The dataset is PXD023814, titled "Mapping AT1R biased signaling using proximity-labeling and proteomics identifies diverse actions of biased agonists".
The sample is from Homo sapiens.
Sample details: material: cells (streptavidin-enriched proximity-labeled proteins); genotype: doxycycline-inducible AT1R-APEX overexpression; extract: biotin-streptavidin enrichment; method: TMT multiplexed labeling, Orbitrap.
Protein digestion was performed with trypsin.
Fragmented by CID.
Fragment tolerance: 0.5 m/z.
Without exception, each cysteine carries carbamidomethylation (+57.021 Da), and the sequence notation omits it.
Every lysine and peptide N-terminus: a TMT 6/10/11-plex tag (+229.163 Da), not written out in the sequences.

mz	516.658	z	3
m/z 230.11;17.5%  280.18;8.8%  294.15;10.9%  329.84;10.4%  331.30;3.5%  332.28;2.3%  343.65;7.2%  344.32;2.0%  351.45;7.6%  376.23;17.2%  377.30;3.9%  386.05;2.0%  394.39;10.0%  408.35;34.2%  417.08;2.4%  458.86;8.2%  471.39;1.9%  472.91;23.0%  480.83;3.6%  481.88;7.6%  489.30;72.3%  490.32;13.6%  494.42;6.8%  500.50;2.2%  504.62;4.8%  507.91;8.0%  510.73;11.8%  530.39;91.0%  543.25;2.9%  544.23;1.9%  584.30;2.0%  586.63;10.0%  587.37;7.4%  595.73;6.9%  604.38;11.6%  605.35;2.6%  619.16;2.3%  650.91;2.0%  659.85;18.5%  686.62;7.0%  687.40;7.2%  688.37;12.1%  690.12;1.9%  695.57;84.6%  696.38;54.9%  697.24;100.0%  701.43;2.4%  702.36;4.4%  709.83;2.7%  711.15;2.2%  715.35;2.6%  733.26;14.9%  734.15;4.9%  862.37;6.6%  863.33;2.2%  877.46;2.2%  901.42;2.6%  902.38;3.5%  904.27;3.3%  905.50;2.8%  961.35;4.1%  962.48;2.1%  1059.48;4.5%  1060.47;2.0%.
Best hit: KVEEDLK [99%]
Mods: only the fixed ones; Explained intensity: 43%; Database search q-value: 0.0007; Neutral mass: 1546.952 Da
Peak annotations: {"b1 2+": 294.15, "y1": 376.23, "y1 iso1": 377.30, "b3 2+": 408.35, "b4 2+": 472.91, "y2": 489.30, "y2 iso1": 490.32, "prec-H2O 3+": 510.73, "b5 2+": 530.39, "b6 2+": 586.63, "b1": 587.37, "y3": 604.38, "y3 iso1": 605.35, "y4-H2O": 715.35, "y4": 733.26, "y4 iso1": 734.15, "y5": 862.37, "y5 iso1": 863.33, "b5": 1059.48, "b5 iso1": 1060.47}